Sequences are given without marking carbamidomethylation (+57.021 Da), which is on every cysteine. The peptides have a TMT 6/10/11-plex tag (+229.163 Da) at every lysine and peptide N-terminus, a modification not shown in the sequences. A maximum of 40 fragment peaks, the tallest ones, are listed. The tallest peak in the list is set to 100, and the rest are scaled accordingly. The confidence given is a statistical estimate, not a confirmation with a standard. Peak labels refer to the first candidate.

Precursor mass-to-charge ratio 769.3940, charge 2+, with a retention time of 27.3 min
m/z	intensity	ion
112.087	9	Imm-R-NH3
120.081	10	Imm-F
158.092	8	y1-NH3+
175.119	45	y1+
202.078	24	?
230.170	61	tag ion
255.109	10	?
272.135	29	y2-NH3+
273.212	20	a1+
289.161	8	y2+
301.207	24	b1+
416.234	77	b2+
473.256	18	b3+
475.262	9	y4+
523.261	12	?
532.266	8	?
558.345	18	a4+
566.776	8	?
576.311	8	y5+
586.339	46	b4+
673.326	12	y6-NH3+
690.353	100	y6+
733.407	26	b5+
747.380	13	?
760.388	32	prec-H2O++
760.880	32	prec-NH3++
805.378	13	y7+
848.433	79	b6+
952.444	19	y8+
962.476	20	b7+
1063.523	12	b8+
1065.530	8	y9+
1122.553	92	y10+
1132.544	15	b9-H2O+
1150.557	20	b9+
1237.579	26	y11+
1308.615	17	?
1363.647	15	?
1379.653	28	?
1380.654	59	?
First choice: AN[Deamidated]GLFDNTSVNR (very high, 99%)
Error: -0.1 ppm | Intensity explained: 82% | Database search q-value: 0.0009 | From protein: TonB-dependent receptor (EG352_05760, A0AAD1DUP7) | Location: 411-422 | Residues the ladder does not order: none

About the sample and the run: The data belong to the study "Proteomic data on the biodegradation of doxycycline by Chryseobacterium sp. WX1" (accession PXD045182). The sample under study is from Chryseobacterium sp. P567. Protein digestion was performed with trypsin. Instrument: Orbitrap Exploris 480; fragmentation: HCD.